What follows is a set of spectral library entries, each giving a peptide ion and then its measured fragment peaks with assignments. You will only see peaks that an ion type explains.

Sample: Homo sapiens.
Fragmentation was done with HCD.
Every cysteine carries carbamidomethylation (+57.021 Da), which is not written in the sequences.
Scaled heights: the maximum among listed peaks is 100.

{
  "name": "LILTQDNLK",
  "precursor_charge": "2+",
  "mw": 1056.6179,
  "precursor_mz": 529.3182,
  "msms": [[129.103, 12, "y1-H2O+"], [130.087, 4, "y1-NH3+"], [147.113, 7, "y1+"], [187.145, 7, "internal LT-CO"], [199.181, 100, "a2+"], [215.140, 7, "internal LT"], [227.176, 30, "b2+"], [357.215, 4, "y3-NH3+"], [374.242, 11, "y3+"], [489.270, 11, "y4+"], [599.315, 5, "y5-H2O+"], [600.301, 9, "y5-NH3+"], [617.329, 11, "y5+"], [718.376, 35, "y6+"], [813.452, 10, "y7-H2O+"], [814.441, 5, "y7-NH3+"], [831.461, 69, "y7+"], [944.552, 7, "y8+"]]
}
Certainty: 0.99

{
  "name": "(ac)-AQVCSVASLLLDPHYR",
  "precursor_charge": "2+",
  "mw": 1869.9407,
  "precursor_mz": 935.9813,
  "msms": [[175.119, 8, "y1+"], [235.120, 7, "internal PH"], [338.183, 4, "y2+"], [501.214, 4, "b4+"], [555.270, 5, "y4-NH3+"], [570.237, 34, "b5-H2O+"], [572.297, 100, "y4+"], [588.249, 7, "b5+"], [669.304, 28, "b6-H2O+"], [687.323, 10, "b6+"], [758.354, 6, "b7+"], [800.412, 7, "y6+"], [913.492, 12, "y7+"], [1026.578, 6, "y8+"], [1113.610, 13, "y9+"], [1184.650, 11, "b11+"]]
}
Certainty: 0.99

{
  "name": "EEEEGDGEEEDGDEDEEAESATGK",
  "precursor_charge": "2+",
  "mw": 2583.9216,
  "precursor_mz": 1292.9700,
  "msms": [[204.135, 20, "y2+"], [241.082, 60, "b2-H2O+"], [245.076, 20, "internal ED"], [259.093, 52, "b2+"], [305.181, 59, "y3+"], [374.121, 19, "internal EED"], [376.219, 21, "y4+"], [388.136, 20, "b3+"], [463.251, 100, "y5+"], [592.296, 44, "y6+"], [663.330, 72, "y7+"], [689.233, 19, "b6+"], [746.254, 17, "b7+"], [792.377, 17, "y8+"], [875.291, 20, "b8+"], [921.413, 16, "y9+"], [1004.334, 16, "b9+"], [1036.441, 36, "y10+"], [1133.383, 16, "b10+"], [1165.489, 37, "y11+"], [1283.971, 16, "prec-H2O++"], [1337.517, 67, "y13+"], [1452.558, 96, "y14+"], [1581.612, 74, "y15+"], [1692.625, 15, "y16-H2O+"], [1710.660, 56, "y16+"], [1896.728, 19, "y18+"], [2068.743, 17, "y20+"]]
}
Certainty: 0.99